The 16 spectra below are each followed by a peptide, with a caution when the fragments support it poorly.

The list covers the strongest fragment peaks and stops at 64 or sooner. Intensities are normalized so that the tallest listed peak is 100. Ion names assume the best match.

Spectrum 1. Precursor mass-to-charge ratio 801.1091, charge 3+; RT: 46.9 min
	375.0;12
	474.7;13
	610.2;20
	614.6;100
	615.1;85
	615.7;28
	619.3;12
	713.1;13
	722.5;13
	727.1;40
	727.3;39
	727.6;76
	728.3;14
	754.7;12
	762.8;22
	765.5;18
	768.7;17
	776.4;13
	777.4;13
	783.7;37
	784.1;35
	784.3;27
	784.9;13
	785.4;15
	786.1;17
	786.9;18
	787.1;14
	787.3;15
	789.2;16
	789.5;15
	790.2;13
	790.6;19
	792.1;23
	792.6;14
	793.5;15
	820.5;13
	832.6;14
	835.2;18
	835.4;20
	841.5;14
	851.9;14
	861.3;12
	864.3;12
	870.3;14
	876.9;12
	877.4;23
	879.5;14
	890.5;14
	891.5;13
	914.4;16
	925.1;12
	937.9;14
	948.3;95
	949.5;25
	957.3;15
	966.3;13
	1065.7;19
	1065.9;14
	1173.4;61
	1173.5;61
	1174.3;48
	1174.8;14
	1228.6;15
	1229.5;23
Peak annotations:
610.2 → y5
614.6 → y11^2+
727.6 → y13^2+
762.8 → y14^2+
783.7 → b12^2+
832.6 → b13^2+
835.4 → y7
877.4 → b5
948.3 → b6
1065.7 → b17^2+
1173.5 → b8
1228.6 → y11
Best match: [TMTpro]-ETTLQAPQPPQAPQPLQPR (confidence 0.90)
PTMs: a TMTpro tag on the N-terminus
Calculated monoisotopic mass: 2400.3086 Da
Share of listed intensity explained: 33%
Protein's organism: Homo sapiens
Observed mass: 2400.305 Da
Order not shown by the fragments: E1-Q5, P7-Q8, P9-A12, P15-Q17, P18-R19

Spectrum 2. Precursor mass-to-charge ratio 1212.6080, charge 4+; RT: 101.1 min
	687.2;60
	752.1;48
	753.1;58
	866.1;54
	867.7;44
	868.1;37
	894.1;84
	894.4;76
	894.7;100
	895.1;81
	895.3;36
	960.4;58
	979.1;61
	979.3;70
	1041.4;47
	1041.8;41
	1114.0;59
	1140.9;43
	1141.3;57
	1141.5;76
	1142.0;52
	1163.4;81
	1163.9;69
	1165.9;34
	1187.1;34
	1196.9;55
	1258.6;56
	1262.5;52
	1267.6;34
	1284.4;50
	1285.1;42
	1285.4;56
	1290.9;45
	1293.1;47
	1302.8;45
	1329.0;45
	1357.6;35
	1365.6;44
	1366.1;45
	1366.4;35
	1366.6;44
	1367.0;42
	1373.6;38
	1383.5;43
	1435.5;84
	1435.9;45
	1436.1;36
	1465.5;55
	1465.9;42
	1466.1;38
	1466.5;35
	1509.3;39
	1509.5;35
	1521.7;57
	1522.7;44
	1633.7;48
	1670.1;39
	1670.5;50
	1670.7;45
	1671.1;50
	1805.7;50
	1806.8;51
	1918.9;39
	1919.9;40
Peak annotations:
1163.4 → y20^2+
1258.6 → b8
1262.5 → b19^2+
1284.4 → y22^2+
1373.6 → b9
1383.5 → y24^2+
1435.5 → b22^2+
1465.5 → y25^2+
1521.7 → y26^2+
1670.5 → b26^2+
Best match: [TMTpro]-LDNLQQEIDFLTALYQAELSQMQTQISETNVILSM[Oxidation]DNNR (confidence 0.55) or [TMTpro]-LDNLQQEIDFLTALYQAELSQM[Oxidation]QTQISETNVILSMDNNR (confidence 0.05) or another sequence or form (confidence 0.40)
Observed mass: 4846.403 Da

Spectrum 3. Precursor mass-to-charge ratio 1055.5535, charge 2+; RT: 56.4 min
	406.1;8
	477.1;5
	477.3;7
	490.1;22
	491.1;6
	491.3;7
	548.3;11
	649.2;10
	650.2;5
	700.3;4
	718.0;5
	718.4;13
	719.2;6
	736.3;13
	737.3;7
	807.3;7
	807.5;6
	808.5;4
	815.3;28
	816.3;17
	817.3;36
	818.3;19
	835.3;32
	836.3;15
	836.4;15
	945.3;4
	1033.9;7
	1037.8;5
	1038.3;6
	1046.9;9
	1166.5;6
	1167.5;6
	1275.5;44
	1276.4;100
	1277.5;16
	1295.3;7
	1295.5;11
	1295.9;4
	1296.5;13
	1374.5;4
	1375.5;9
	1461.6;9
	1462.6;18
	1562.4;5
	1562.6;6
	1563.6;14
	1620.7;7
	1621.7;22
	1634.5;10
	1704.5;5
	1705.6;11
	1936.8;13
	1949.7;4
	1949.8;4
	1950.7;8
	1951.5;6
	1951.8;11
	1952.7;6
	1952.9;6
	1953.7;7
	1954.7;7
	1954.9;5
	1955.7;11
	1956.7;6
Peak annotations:
406.1 → b1
477.3 → b2
490.1 → y4
491.1 → y4 isotope
548.3 → b3
649.2 → b4
650.2 → b4 isotope
700.3 → y6-H2O
718.4 → b5-H2O or y6
736.3 → b5
737.3 → b5 isotope
807.3 → a6
815.3 → y7
816.3 → y7 isotope
817.3 → b6-H2O or y15^2+
835.3 → b6
836.3 → b6 isotope
1166.5 → b9
1167.5 → b9 isotope
1275.5 → y11
1295.5 → b10
1375.5 → b11-NH3
1461.6 → y13
1562.6 → y14
1620.7 → b13
Best match: [TMTpro]-TAATSVPAYEPLDSLDR (confidence 0.99)
PTMs: a TMTpro tag on the N-terminus
Calculated monoisotopic mass: 2109.0915 Da
Share of listed intensity explained: 45%
Protein's organism: Homo sapiens
Observed mass: 2109.092 Da
Order not shown by the fragments: P7-Y9, P11-D13, S14-R17

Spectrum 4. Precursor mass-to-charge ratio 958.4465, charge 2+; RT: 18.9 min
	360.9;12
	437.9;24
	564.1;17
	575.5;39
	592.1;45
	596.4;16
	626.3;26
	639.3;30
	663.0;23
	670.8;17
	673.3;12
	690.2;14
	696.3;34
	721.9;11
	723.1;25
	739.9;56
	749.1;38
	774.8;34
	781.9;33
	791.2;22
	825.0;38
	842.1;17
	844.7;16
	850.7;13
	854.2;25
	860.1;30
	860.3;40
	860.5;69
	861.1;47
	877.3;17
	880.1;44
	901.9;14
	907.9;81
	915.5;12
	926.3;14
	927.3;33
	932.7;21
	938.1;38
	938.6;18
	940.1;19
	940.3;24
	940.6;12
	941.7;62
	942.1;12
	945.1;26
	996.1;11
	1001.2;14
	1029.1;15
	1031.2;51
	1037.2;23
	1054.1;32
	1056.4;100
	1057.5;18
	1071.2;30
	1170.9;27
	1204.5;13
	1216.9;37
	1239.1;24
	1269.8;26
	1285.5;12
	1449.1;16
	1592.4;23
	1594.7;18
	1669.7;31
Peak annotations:
626.3 → y6
670.8 → y12^2+
673.3 → b3-H2O
723.1 → y7
749.1 → y13^2+
854.2 → b4
860.5 → y8
941.7 → b5
1056.4 → b6
1057.5 → b6 isotope
Best match: [TMTpro]-DRDYSDHPSGGSYR (confidence 0.95)
PTMs: a TMTpro tag on the N-terminus
Calculated monoisotopic mass: 1914.8781 Da
Share of listed intensity explained: 22%
Observed mass: 1914.878 Da
Order not shown by the fragments: D3-Y4, S9-R14

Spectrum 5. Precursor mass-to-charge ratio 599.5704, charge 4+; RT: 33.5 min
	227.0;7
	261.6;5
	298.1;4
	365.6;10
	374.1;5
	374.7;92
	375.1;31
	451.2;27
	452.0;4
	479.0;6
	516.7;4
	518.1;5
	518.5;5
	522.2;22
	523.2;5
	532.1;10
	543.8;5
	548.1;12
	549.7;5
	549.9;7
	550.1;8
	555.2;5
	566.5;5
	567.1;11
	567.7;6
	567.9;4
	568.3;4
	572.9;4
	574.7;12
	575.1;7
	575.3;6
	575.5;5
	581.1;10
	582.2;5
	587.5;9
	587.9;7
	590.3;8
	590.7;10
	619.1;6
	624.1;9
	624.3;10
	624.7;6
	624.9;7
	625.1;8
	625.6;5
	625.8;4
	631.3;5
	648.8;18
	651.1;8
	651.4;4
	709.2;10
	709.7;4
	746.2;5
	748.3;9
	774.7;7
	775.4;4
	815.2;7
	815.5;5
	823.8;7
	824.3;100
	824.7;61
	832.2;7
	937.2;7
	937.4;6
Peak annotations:
374.7 → y4^2+
451.2 → y1
452.0 → y1 isotope
522.2 → y2
523.2 → y2 isotope
532.1 → b3
574.7 → b9^2+
624.3 → y8^2+
651.1 → y3
709.2 → b11^2+
746.2 → y10^2+
748.3 → y4
824.3 → b13^2+
937.4 → b15^2+
Best match: [TMTpro]-GAVAEDGDELRTEPEAK[TMTpro] (confidence 0.99)
PTMs: a TMTpro tag on the N-terminus and a TMTpro tag on K17
Calculated monoisotopic mass: 2394.2524 Da
Share of listed intensity explained: 44%
Protein's organism: Homo sapiens
Observed mass: 2394.252 Da
Order not shown by the fragments: G1-V3, A4-G7, D8-E9, L10-R11, T12-E13

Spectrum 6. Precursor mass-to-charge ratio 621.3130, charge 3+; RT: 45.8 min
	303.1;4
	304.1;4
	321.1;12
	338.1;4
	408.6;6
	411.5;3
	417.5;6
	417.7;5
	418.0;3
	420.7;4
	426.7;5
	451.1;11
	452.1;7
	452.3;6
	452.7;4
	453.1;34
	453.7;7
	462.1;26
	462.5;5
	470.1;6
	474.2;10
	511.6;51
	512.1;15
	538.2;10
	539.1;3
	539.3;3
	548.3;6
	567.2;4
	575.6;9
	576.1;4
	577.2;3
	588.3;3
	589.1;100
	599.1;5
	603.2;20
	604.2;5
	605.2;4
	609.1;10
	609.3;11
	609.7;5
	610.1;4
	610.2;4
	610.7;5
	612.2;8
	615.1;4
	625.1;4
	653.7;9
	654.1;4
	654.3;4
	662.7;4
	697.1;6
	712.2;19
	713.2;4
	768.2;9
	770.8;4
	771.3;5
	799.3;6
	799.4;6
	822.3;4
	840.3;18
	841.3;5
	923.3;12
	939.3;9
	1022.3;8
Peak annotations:
420.7 → y7^2+
451.1 → y3
511.6 → b7^2+
538.2 → y4
539.1 → y4 isotope
575.6 → b8^2+
625.1 → y5
653.7 → b10-H2O^2+
712.2 → y6
713.2 → y6 isotope
840.3 → y7
841.3 → y7 isotope
923.3 → b6
939.3 → y8
Best match: [TMTpro]-FPESSAVQSSSFER (confidence 0.99)
PTMs: a TMTpro tag on the N-terminus
Calculated monoisotopic mass: 1860.9178 Da
Share of listed intensity explained: 28%
Protein's organism: Homo sapiens
Observed mass: 1860.917 Da
Order not shown by the fragments: F1-A6, F12-R14

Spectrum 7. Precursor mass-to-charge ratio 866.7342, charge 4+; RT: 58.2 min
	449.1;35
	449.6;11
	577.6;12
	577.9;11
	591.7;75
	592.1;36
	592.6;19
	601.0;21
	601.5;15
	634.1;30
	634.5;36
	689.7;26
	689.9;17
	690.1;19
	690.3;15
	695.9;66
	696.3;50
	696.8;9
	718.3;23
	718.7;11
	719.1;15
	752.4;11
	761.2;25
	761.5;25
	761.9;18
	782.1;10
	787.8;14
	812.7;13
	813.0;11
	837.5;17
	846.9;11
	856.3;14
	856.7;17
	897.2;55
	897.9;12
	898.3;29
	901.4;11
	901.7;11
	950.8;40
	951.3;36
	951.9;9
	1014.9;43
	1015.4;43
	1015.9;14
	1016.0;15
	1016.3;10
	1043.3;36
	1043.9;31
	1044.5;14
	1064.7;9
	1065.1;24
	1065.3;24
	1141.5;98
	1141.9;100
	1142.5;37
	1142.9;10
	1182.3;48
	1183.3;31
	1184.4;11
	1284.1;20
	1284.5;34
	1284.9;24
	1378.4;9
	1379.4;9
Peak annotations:
689.9 → b9^2+ or y13^2+
837.5 → b12^2+
897.2 → y8
901.7 → b14^2+
951.3 → b15^2+
1015.4 → b16^2+
1043.3 → y21^2+ or b17^2+
1064.7 → a5
1141.9 → b19^2+
1182.3 → y11
1183.3 → y11 isotope
1284.5 → b22^2+
Best match: [TMTpro]-K[TMTpro]AVQGGGATPVVGAVQGPVPGMPPMTQAPR (confidence 0.90)
PTMs: a TMTpro tag on the N-terminus and a TMTpro tag on K1
Calculated monoisotopic mass: 3462.9089 Da
Share of listed intensity explained: 27%
Protein's organism: Homo sapiens
Observed mass: 3462.908 Da
Order not shown by the fragments: K1-V12, G13-A14, G17-V19, P20-M22, P23-R30

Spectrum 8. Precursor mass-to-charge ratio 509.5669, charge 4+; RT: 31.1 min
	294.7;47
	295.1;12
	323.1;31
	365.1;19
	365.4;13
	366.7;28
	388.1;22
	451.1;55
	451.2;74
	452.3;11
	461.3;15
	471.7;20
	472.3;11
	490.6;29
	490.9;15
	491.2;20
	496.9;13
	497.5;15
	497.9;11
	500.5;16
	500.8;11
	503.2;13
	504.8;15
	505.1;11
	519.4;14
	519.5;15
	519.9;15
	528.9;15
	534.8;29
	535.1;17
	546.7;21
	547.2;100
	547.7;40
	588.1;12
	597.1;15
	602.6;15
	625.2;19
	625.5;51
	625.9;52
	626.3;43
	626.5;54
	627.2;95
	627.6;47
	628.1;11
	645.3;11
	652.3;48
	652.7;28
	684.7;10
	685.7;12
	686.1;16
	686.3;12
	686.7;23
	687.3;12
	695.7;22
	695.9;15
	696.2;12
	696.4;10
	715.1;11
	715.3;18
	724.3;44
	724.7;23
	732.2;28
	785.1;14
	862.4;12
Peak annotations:
294.7 → y2^2+
323.1 → y3^2+
451.2 → y1
452.3 → y1 isotope
471.7 → y6^2+
505.1 → prec-H2O^4+
547.2 → b4^2+
588.1 → y2
627.2 → y3-H2O
645.3 → y3
652.3 → b6^2+
695.7 → b7^2+
715.3 → y4-NH3 or b8-H2O^2+
724.3 → b8^2+
732.2 → y4
Best match: [TMTpro]-K[TMTpro]ENLPISGHK[TMTpro] (confidence 0.98)
PTMs: a TMTpro tag on the N-terminus, a TMTpro tag on K1 and a TMTpro tag on K10
Calculated monoisotopic mass: 2034.2407 Da
Share of listed intensity explained: 36%
Protein's organism: Homo sapiens
Observed mass: 2034.238 Da
Order not shown by the fragments: K1-L4, P5-I6

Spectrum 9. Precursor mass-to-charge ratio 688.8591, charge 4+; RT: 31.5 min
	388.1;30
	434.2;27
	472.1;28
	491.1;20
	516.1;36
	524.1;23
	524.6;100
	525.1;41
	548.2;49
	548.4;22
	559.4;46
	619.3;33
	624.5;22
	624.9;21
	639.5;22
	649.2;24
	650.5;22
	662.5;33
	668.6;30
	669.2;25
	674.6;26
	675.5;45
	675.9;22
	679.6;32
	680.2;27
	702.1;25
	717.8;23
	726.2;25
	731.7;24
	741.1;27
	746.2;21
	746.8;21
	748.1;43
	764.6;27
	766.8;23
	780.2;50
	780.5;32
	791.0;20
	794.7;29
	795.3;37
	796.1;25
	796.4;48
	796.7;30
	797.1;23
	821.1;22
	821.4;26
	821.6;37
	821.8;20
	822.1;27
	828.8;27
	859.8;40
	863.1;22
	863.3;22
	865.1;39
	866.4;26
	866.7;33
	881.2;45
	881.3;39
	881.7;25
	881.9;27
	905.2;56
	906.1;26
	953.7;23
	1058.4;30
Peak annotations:
434.2 → b1
491.1 → b2
619.3 → b3
669.2 → y15^3+
746.2 → y10^2+
748.1 → b4
780.2 → y7
796.4 → y11^2+
863.1 → b5
881.2 → y13^2+
905.2 → b11^2+
1058.4 → y9
Best match: [TMTpro]-EGQEDQGLTK[TMTpro]DYGNSPLHR (confidence 0.99)
PTMs: a TMTpro tag on the N-terminus and a TMTpro tag on K10
Calculated monoisotopic mass: 2751.4073 Da
Share of listed intensity explained: 21%
Protein's organism: Homo sapiens
Observed mass: 2751.407 Da
Order not shown by the fragments: G7-L8, G13-R19

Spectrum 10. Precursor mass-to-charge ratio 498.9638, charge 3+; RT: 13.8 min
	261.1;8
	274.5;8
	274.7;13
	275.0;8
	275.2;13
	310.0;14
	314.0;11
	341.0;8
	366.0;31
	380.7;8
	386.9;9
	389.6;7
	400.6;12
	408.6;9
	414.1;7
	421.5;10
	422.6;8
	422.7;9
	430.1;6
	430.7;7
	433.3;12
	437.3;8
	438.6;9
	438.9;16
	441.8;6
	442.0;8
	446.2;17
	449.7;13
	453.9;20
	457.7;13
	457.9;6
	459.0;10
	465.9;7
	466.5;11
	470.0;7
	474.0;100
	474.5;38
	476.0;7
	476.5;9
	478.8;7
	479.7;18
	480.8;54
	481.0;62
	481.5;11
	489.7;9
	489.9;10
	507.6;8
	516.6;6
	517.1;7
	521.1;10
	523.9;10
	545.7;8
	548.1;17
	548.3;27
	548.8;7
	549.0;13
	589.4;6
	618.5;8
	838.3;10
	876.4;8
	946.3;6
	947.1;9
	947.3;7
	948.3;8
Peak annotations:
433.3 → y1-H2O
474.5 → b6^2+
548.3 → y2
618.5 → b3
947.3 → b6
Best match: [TMTpro]-LEATNNPK[TMTpro] (confidence 0.75) or another sequence or form (confidence 0.25)
Observed mass: 1493.870 Da

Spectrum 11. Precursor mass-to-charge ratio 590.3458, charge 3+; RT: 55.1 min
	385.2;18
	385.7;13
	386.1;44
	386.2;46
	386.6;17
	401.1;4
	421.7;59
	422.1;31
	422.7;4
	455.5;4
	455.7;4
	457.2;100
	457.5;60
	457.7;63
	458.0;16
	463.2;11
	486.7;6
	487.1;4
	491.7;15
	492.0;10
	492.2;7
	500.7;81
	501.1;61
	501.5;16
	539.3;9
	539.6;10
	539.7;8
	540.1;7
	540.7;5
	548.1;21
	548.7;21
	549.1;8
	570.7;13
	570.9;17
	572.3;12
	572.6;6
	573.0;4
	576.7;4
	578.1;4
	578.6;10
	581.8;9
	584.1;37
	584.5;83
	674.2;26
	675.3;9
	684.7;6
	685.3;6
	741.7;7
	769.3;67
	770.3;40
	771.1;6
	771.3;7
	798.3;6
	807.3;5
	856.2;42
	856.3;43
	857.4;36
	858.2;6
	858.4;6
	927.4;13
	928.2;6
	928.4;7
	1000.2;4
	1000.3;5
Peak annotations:
385.2 → y7^2+
401.1 → y3
457.2 → b8^2+
463.2 → b2
500.7 → b9^2+
539.3 → y11-H2O^2+
548.1 → y11^2+
576.7 → y12^2+
584.5 → prec-H2O^3+
674.2 → b5
675.3 → b5 isotope
684.7 → b13^2+
769.3 → y7
770.3 → y7 isotope
856.3 → y8
927.4 → y9
1000.3 → b9
Best match: [TMTpro]-SAPGGPAASPSALLLR (confidence 0.99)
PTMs: a TMTpro tag on the N-terminus
Calculated monoisotopic mass: 1768.0168 Da
Share of listed intensity explained: 41%
Protein's organism: Homo sapiens
Observed mass: 1768.016 Da
Order not shown by the fragments: S1-A2, P3-G4, P6-A7, P10-L13, L14-R16

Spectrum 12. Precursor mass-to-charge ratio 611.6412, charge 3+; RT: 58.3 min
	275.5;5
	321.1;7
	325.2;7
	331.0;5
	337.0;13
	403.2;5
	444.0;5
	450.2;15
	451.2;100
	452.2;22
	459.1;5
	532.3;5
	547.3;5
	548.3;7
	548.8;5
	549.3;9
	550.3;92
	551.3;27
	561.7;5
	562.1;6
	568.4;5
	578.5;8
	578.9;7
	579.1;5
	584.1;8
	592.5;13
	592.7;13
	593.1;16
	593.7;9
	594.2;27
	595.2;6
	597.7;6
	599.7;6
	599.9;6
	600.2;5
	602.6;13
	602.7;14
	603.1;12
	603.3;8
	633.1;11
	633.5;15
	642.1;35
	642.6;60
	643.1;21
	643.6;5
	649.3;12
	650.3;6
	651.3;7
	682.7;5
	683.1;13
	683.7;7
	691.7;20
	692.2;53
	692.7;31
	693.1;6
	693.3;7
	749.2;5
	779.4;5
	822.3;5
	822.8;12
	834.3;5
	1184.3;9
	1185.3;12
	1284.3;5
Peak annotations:
325.2 → y3^2+
337.0 → b2
450.2 → b3
451.2 → y1
452.2 → y1 isotope
532.3 → y2-H2O
548.8 → y8^2+
550.3 → y2
551.3 → y2 isotope
584.1 → b11-H2O^2+ or b11-NH3^2+
593.1 → b11^2+
642.6 → b12^2+
649.3 → y3
650.3 → y3 isotope
691.7 → b13^2+
692.7 → y11^2+
779.4 → y4-NH3
822.8 → y13^2+
1184.3 → b11
Best match: [Acetyl]-M[Oxidation]M[Oxidation]LGTEGGEGFVVK[TMTpro] (confidence 0.99)
PTMs: acetylation on the N-terminus, oxidation on M1, oxidation on M2 and a TMTpro tag on K14
Calculated monoisotopic mass: 1831.9021 Da
Share of listed intensity explained: 51%
Protein's organism: Homo sapiens
Observed mass: 1831.902 Da
Order not shown by the fragments: G4-E6, G7-F11

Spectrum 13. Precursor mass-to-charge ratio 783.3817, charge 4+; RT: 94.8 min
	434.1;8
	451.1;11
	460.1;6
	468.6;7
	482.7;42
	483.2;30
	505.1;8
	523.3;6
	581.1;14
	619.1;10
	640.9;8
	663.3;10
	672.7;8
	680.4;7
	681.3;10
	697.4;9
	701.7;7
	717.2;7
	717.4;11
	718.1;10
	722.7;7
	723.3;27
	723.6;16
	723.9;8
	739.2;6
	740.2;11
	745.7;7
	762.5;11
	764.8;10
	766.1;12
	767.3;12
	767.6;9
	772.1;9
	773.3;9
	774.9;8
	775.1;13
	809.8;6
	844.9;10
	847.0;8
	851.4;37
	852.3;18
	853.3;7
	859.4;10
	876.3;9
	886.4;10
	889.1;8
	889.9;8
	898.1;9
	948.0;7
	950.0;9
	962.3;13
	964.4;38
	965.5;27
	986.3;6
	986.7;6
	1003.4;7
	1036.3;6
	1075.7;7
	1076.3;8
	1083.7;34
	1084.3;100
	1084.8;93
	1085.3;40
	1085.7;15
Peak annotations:
434.1 → y3
482.7 → b6^2+
505.1 → y4
581.1 → b2
619.1 → y5
766.1 → y6
851.4 → b5
852.3 → b5 isotope
962.3 → y16^2+
964.4 → b6
965.5 → b6 isotope
1084.3 → y18^2+
Best match: [TMTpro]-LYVGNIPFGITEEAM[Oxidation]M[Oxidation]DFFNAQMR (confidence 0.90)
PTMs: a TMTpro tag on the N-terminus, oxidation on M15 and oxidation on M16
Calculated monoisotopic mass: 3129.4934 Da
Share of listed intensity explained: 34%
Protein's organism: Homo sapiens
Observed mass: 3129.498 Da
Order not shown by the fragments: L1-Y2, V3-N5, P7-F8, G9-F18, Q22-R24

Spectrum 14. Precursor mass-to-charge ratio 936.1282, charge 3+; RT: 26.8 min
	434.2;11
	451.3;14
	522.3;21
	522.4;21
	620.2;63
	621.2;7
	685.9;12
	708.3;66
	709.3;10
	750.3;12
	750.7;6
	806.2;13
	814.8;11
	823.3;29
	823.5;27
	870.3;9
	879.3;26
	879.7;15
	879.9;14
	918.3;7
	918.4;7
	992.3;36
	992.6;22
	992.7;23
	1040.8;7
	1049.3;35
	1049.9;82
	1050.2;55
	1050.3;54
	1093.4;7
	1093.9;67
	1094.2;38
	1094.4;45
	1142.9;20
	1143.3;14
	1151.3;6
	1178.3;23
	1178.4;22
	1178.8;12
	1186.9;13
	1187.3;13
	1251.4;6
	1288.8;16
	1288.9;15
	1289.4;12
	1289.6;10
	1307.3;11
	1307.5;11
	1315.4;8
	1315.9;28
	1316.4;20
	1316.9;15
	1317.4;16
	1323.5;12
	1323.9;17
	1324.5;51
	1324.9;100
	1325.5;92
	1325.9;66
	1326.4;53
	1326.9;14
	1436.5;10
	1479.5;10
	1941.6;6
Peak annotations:
434.2 → b1
451.3 → y1
522.3 → y2
620.2 → b3
621.2 → b3 isotope
685.9 → y7^2+
708.3 → y4
709.3 → y4 isotope
750.3 → y8^2+
806.2 → b5
814.8 → y9^2+
823.3 → y5
870.3 → y10-H2O^2+
879.3 → y10^2+
992.3 → b12^2+
1040.8 → b13-H2O^2+
1049.3 → b7
1049.9 → b13^2+
1093.9 → y14^2+
1143.3 → b15^2+ or y15-NH3^2+
1151.3 → y15^2+
1178.4 → b8 or b16^2+
1186.9 → y16^2+
1289.4 → b9-H2O
1307.3 → b9
1436.5 → b10
Best match: [TMTpro]-EADGEQDEEEK[TMTpro]DDGEAK[TMTpro] (confidence 0.99)
PTMs: a TMTpro tag on the N-terminus, a TMTpro tag on K11 and a TMTpro tag on K17
Calculated monoisotopic mass: 2805.3610 Da
Share of listed intensity explained: 39%
Protein's organism: Homo sapiens
Observed mass: 2805.363 Da
Order not shown by the fragments: G4-E5, Q6-D7, K11-D12, G14-E15

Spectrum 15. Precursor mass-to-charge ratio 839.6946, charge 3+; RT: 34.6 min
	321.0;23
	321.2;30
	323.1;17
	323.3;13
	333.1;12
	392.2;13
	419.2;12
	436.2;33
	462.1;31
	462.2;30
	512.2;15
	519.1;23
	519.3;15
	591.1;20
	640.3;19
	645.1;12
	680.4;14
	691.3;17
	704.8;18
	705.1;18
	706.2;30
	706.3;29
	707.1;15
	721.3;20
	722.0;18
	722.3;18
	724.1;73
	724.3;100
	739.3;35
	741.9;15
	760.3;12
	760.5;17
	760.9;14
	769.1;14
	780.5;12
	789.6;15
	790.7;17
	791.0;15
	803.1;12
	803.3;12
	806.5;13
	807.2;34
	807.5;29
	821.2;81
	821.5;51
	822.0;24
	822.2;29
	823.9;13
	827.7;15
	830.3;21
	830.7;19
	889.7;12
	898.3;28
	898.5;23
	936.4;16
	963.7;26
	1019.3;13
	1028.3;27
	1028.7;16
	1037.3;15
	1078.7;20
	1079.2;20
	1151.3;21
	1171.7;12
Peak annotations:
462.1 → y4
591.1 → y5
691.3 → b3
704.8 → b9^2+
769.1 → b10^2+
898.3 → b12^2+
936.4 → b5
963.7 → b13^2+
1019.3 → b14-H2O^2+
1028.3 → b14^2+
1078.7 → b15^2+
1151.3 → b7
1171.7 → b17^2+
Best match: [TMTpro]-QEEMNSQQEEEEMETDAR (confidence 0.90)
PTMs: a TMTpro tag on the N-terminus
Calculated monoisotopic mass: 2516.0604 Da
Share of listed intensity explained: 18%
Protein's organism: Homo sapiens
Observed mass: 2516.062 Da
Order not shown by the fragments: Q1-E3, M4-N5, S6-Q7, Q8-E9, D16-A17

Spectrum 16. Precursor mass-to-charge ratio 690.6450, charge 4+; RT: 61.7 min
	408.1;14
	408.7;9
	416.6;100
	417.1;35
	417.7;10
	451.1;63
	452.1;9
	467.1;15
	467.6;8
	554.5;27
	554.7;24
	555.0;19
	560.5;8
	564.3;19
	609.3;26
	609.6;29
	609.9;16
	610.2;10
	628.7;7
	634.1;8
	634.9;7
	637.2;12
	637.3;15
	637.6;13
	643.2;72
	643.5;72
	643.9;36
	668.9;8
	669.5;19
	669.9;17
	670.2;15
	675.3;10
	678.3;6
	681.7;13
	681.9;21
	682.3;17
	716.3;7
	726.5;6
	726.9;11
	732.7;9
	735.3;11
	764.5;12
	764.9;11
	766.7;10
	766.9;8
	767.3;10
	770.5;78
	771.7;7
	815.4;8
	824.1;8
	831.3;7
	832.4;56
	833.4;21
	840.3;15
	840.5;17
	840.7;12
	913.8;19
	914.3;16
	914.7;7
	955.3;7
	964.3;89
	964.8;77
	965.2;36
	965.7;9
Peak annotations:
416.6 → y5^2+
451.1 → y1
452.1 → y1 isotope
564.3 → y2
634.9 → b7^2+
678.3 → y3
716.3 → b8^2+
735.3 → y4
766.9 → b9^2+
831.3 → b10-H2O^2+
832.4 → y5
833.4 → y5 isotope
840.5 → b10^2+
964.3 → b12^2+
Best match: [TMTpro]-STNK[TMTpro]GTAYTFFTPGNLK[TMTpro] (confidence 0.99)
PTMs: a TMTpro tag on the N-terminus, a TMTpro tag on K4 and a TMTpro tag on K17
Calculated monoisotopic mass: 2758.5476 Da
Share of listed intensity explained: 30%
Protein's organism: Homo sapiens
Observed mass: 2758.551 Da
Order not shown by the fragments: S1-A7, F11-T12

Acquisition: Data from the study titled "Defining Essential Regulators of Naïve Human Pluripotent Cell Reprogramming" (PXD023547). Species sampled: Homo sapiens. Conditions of this sample: material: pluripotent stem cell chromatin; extract: anti-PCGF3+5 chromatin immunoprecipitation (RIME). The digest was prepared with trypsin. Spectra were recorded on Orbitrap Fusion Lumos using CID fragmentation. Low-resolution MS/MS; allow 0.5 m/z on fragment masses.